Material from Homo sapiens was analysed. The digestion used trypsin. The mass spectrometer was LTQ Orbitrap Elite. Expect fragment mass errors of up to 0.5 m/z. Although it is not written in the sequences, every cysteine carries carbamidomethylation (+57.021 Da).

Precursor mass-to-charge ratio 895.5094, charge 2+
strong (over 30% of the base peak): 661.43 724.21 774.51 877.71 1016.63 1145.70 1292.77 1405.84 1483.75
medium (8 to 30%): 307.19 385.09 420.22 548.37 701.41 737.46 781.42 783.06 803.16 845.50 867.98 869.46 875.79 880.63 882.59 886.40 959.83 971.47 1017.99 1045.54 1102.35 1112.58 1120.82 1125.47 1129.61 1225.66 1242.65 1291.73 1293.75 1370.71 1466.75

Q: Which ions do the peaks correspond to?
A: [(307.19, "y3 +GVK(+4)"), (420.22, "y4 +I"), (548.37, "y5 +Q"), (661.43, "y6 +L"), (774.51, "y7 +L"), (1016.63, "y9 +NQ"), (1145.70, "y10 +E"), (1292.77, "y11 +F"), (1405.84, "y12 +L"), (781.42, "y14²⁺ +GV"), (385.09, "b4"), (1129.61, "b10"), (1242.65, "b11 +L"), (1370.71, "b12 +Q"), (1483.75, "b13 +I"), (1112.58, "b10-NH3"), (1225.66, "b11-NH3"), (1466.75, "b13-NH3"), (886.40, "parent-H2O²⁺"), (1293.75, "y11 M+1")]

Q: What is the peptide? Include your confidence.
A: NNGVLFENQLLQIGVK(+4)
Chance of being right: 0.99

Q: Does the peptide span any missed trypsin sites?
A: No missed sites.

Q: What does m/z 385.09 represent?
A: The ion b4 gives the peak at m/z 385.09; it corresponds to the first 4 residues (NNGV), charge 1+.

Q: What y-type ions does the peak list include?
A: y3, y4, y5, y6, y7, y9, y10, y11, y12 and y14.